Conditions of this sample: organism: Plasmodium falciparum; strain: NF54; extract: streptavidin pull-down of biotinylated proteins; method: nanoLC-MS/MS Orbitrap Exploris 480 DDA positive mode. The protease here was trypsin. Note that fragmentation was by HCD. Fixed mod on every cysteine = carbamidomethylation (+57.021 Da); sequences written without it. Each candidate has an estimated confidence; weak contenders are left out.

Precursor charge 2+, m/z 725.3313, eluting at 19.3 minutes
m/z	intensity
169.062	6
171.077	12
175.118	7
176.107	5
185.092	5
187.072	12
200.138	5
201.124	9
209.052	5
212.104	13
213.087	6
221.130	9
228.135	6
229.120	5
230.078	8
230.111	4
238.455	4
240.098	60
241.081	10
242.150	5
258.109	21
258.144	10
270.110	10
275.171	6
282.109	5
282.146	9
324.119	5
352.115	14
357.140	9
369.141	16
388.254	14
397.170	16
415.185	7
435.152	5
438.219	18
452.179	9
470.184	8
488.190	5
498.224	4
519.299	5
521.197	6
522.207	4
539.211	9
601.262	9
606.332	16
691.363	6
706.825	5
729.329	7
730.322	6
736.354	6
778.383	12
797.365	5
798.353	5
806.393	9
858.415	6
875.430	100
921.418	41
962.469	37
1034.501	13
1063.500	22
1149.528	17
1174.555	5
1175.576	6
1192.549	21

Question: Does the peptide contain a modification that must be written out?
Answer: No, none.

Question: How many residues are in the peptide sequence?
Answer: Number of residues: 13.

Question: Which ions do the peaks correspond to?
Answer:
185.092 int. SP
230.111 a2
240.098 b2-H2O
241.081 b2-NH3
242.150 int. LQ
258.109 b2
258.144 y2-NH3
270.110 int. PGD
275.171 y2
357.140 int. SPGD
369.141 b3-H2O
388.254 y3
438.219 y8++
470.184 b4-H2O
488.190 b4
519.299 y4
601.262 int. PGDSML
606.332 y5
778.383 y7
858.415 y8-NH3
875.430 y8
962.469 y9
1063.500 y10
1174.555 y11-H2O
1192.549 y11

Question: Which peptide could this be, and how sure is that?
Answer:
1. EQETSPGDSMLQK: high, 99%
Looks chimeric with: EGLDIDDSEEAKK/2 at m/z 724.84, with b2 187.072, b4 415.185, y6 691.363, y7 806.393, y8 921.418, y9 1034.501, y10 1149.528